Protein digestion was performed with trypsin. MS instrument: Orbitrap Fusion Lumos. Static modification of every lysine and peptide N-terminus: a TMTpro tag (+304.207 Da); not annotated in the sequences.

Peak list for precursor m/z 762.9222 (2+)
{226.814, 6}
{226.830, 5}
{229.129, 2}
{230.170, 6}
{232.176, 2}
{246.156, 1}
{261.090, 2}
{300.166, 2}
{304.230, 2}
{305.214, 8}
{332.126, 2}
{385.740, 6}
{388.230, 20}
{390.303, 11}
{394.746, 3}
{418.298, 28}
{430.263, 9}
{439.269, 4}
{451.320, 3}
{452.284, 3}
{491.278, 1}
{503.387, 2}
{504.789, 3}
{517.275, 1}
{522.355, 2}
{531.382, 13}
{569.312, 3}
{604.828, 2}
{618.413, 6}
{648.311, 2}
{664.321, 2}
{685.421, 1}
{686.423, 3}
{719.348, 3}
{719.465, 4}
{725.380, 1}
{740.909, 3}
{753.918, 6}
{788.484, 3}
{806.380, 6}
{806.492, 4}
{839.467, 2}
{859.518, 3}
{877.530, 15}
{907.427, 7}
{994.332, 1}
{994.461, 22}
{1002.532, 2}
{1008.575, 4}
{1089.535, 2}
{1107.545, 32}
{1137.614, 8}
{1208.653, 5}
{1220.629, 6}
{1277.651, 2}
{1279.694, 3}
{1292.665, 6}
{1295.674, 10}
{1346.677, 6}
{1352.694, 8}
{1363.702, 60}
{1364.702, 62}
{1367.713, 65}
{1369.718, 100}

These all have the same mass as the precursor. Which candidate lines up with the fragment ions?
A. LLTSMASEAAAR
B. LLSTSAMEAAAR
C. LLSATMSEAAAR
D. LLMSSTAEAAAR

B
Matched b and y ions per candidate: 13 for A, 19 for B, 13 for C and 11 for D.

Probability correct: 99%
What each peak is: y(2)-NH3 229.129; y(2) 246.156; y(3)-NH3 300.166; tag ion 305.214; int(AME) 332.126; y(4) 388.230; a(1) 390.303; b(1) 418.298; a(2) 503.387; y(5) 517.275; b(2) 531.382; b(3) 618.413; y(6) 648.311; y(7) 719.348; b(4) 719.465; precursor-H2O^2 753.918; b(5)-H2O 788.484; y(8) 806.380; b(5) 806.492; b(6)-H2O 859.518; b(6) 877.530; y(9) 907.427; y(10) 994.461; b(7) 1008.575; y(11)-H2O 1089.535; y(11) 1107.545; b(8) 1137.614; b(9) 1208.653; b(10) 1279.694